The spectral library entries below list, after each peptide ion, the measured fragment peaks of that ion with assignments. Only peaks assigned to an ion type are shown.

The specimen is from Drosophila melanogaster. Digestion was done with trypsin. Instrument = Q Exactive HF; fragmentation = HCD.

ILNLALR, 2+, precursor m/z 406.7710
86.097 100 imm(L/I)
175.119 10 y(1)
185.129 3 internal LA
199.181 37 a(2)
200.140 2 internal LN-CO
227.176 11 b(2)
228.135 6 internal LN
271.178 3 y(2)-NH3
288.204 3 y(2)
341.220 3 b(3)
342.213 3 y(3)-NH3
359.242 7 y(3)
472.324 10 y(4)
569.347 3 y(5)-NH3
586.368 37 y(5)
699.453 10 y(6)
P(correct): 99%

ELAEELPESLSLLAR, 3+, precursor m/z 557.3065
173.128 15 internal SL-CO
175.119 16 y(1)
199.109 11 internal PE-CO
201.088 17 internal AE
201.124 12 internal SL
215.140 19 a(2)
227.103 16 internal PE
243.136 12 b(2)
246.157 12 y(2)
259.094 10 internal EE
296.123 12 internal PES-H2O
296.160 8 b(3)-H2O
314.134 9 internal PES
314.171 8 b(3)
330.131 23 internal AEE
342.215 8 y(3)-NH3
359.241 28 y(3)
425.205 8 b(4)-H2O
443.214 13 b(4)
472.325 24 y(4)
484.283 9 y(9)-H2O 2+
493.290 12 y(9) 2+
554.247 13 b(5)-H2O
559.357 100 y(5)
572.259 19 b(5)
667.332 7 b(6)-H2O
672.441 20 y(6)
685.337 18 b(6)
759.474 56 y(7)
888.511 24 y(8)
967.566 9 y(9)-H2O
985.570 28 y(9)
P(correct): 99%

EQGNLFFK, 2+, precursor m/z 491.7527
84.045 68 imm(E-H2O)
84.081 23 imm(K-NH3)
86.097 80 imm(L/I)
102.056 38 a(1)
120.081 47 imm(F)
129.102 47 y(1)-H2O
130.087 37 y(1)-NH3
147.113 88 y(1)
172.072 14 internal GN
240.098 74 b(2)-H2O
261.160 12 internal LF
276.171 13 y(2)-H2O
285.156 27 internal GNL
294.181 100 y(2)
297.116 11 b(3)-H2O
411.160 20 b(4)-H2O
441.250 64 y(3)
524.247 34 b(5)-H2O
554.338 30 y(4)
725.400 97 y(6)
P(correct): 99%